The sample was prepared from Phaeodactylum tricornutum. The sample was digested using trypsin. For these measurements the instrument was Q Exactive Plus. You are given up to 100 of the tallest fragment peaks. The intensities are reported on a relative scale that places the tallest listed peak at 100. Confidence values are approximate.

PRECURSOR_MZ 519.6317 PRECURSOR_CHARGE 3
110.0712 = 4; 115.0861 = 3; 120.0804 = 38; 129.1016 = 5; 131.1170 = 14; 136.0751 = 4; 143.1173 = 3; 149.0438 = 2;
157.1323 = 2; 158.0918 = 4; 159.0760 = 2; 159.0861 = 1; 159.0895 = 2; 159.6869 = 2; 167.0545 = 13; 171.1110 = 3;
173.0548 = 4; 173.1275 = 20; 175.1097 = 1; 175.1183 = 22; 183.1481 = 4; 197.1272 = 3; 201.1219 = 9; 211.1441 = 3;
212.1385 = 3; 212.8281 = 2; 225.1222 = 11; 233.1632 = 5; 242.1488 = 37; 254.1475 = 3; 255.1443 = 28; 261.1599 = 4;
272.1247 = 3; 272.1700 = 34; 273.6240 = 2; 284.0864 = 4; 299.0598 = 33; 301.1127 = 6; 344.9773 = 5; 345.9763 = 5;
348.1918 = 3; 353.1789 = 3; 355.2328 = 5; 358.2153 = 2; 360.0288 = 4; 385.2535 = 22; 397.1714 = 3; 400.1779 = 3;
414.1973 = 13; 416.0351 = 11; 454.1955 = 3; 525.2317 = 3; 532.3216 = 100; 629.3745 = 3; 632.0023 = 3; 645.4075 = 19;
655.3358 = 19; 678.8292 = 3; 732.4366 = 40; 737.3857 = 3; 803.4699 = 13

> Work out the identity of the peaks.
y1 175.1183, y2 272.1700, y3 385.2535, y4 532.3216, y5 645.4075, y6 732.4366, y7 803.4699, b2 242.1488, b3 355.2328, b6 655.3358, y1-NH3 158.0918, y2-NH3 255.1443, b2-NH3 225.1222, b7-NH3 737.3857, internal VA-CO 143.1173, internal AS 159.0760, internal VA 171.1110, internal GD 173.0548, internal SL-CO 173.1275, internal LP-CO 183.1481, internal SL 201.1219, internal LP 211.1441, internal LF-CO 233.1632, internal LF 261.1599, internal GDV 272.1247, internal QGD 301.1127, internal SLF 348.1918, internal QGDV 400.1779, internal LQGD 414.1973, imm(F) 120.0804

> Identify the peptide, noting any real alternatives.
LQLQGDVASLFLPR (99%)